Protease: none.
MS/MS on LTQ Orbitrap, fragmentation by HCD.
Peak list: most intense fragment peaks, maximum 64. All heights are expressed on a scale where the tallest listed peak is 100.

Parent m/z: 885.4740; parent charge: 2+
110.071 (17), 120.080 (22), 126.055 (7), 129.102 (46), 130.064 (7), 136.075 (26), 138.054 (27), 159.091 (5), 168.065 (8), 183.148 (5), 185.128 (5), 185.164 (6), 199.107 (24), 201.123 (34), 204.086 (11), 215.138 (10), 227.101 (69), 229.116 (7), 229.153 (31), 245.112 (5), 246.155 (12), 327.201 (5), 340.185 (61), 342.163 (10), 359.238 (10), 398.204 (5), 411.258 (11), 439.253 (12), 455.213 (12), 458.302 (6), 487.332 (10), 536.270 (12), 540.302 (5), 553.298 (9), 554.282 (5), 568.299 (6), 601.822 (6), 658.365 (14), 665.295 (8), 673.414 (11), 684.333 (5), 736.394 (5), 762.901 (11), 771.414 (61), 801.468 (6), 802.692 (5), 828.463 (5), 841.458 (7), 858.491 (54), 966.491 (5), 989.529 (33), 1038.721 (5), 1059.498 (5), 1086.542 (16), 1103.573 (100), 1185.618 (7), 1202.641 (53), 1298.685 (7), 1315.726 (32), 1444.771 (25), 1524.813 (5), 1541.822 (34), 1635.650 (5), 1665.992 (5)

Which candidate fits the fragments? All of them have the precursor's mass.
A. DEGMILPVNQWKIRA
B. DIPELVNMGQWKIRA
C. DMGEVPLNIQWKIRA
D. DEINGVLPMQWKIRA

The answer is B. Matched b and y ions per candidate: 7 for A, 19 for B, 7 for C and 7 for D.

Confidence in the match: 0.99
Peak annotations:
159.091 → imm. W
199.107 → internal PE-28
201.123 → a2
227.101 → internal PE
229.116 → b2
246.155 → y2
327.201 → internal LVN
340.185 → internal IPE
359.238 → y3
439.253 → internal PELV
455.213 → b4
487.332 → y4
540.302 → a5
553.298 → internal PELVN
568.299 → b5
601.822 → y10(2+)
658.365 → y11(2+)
673.414 → y5
684.333 → internal PELVNM
762.901 → b13(2+)
771.414 → y13(2+)
801.468 → y6
841.458 → y7-17
858.491 → y7
989.529 → y8
1086.542 → y9-17
1103.573 → y9
1185.618 → y10-17
1202.641 → y10
1298.685 → y11-17
1315.726 → y11
1444.771 → y12
1541.822 → y13